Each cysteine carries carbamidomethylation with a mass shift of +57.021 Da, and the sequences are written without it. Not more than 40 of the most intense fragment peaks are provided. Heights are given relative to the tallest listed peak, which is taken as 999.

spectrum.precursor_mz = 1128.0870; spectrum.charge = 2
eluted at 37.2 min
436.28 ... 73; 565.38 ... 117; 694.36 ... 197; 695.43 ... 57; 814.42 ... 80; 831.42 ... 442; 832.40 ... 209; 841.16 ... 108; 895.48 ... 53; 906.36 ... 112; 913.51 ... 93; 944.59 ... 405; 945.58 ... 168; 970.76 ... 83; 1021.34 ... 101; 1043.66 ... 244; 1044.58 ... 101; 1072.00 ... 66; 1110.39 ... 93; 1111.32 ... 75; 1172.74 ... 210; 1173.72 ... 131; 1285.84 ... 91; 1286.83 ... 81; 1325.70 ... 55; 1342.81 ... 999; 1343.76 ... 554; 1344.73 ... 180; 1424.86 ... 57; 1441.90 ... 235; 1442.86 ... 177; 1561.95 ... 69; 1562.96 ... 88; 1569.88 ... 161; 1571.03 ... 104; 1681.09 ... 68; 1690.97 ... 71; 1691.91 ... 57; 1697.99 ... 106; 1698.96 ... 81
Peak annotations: {"y3 +NFR": 436.28, "y4 +E": 565.38, "y5 +E": 694.36, "y6 +H": 831.42, "y7 +L": 944.59, "y8 +V": 1043.66, "y9 +E": 1172.74, "y10 +L": 1285.84, "y11 +G": 1342.81, "y12 +V": 1441.90, "y13 +Q": 1569.88, "y14 +Q": 1697.99, "y15(2+) +I": 906.36, "y17(2+) +TE": 1021.34, "y18(2+) +T": 1072.00, "b8": 913.51, "b14": 1561.95, "b15 +E": 1690.97, "y11-NH3": 1325.70, "y14-NH3": 1681.09, "b8-H2O": 895.48, "y16(2+) or b9": 970.76, "y5 iso1": 695.43, "y6 iso1": 832.40, "y7 iso1": 945.58, "y8 iso1": 1044.58, "y9 iso1": 1173.72, "y10 iso1": 1286.83, "y11 iso1": 1343.76, "y12 iso1": 1442.86, "y13 iso1": 1571.03, "b15 iso1": 1691.91, "y14 iso1": 1698.96}
What it could be: {"ITTEIQQVGLEVLHEENFR": "secure"}
Mods: none
Formula: C99H159N27O33
Calculated mass: 2254.1594 Da
Mass error: +0.0 ppm
Explained intensity: 89%
Cleavages seen: 15 of 18
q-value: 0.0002
Measured neutral mass: 2254.159 Da
Order not shown by the fragments: T3-E4, N17-R19

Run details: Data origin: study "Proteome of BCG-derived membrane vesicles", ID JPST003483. Species sampled: Mycobacterium tuberculosis variant bovis BCG. The proteomes of membrane vesicles (extracellular vesicles) from Mycobacterium bovis BCG were compared between two culture conditions: static culture in Sauton's medium, used for vaccine production, and planktonic culture in Mueller-Hinton II broth. Two samples came from each condition. The sample: strain: BCG; material: membrane vesicles; extract: SDS-PAGE in-gel tryptic digest. Proteins were digested with trypsin. Recorded on LTQ Orbitrap Velos Pro. Fragment tolerance: 0.5 m/z.